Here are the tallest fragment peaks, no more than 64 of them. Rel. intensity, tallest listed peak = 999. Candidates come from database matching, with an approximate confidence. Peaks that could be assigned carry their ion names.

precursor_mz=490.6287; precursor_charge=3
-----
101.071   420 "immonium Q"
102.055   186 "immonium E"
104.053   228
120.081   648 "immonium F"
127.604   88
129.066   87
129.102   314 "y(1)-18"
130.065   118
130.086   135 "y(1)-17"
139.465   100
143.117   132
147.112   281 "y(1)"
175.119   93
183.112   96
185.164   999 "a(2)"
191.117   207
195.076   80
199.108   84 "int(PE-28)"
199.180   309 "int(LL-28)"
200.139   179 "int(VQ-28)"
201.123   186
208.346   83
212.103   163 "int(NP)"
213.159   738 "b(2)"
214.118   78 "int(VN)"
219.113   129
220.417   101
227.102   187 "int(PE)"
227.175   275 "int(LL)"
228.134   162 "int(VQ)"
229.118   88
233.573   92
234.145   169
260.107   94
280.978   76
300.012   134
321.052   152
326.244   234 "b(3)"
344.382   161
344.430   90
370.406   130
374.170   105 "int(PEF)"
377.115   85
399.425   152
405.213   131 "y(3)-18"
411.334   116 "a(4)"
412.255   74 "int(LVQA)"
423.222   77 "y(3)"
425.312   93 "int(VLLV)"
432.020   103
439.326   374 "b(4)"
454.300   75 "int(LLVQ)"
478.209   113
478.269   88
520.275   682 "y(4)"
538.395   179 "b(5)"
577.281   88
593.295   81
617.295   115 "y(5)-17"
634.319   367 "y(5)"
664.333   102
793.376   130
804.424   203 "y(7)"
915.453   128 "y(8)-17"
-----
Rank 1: LVLLVQAVNPEFK (prob. 99%)
Molecular formula: C70H116N16O18
Monoisotopic mass: 1468.8654 Da
Explained intensity: 68%
Residues whose order the peaks leave open: L1-V2, A7-V8, E11-F12

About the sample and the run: Recorded for this sample: material: cell-free expression reaction (PURE system); time: 16 h at 37 °C; extract: tryptic digest. Digest: trypsin. Analysis was carried out on Q Exactive.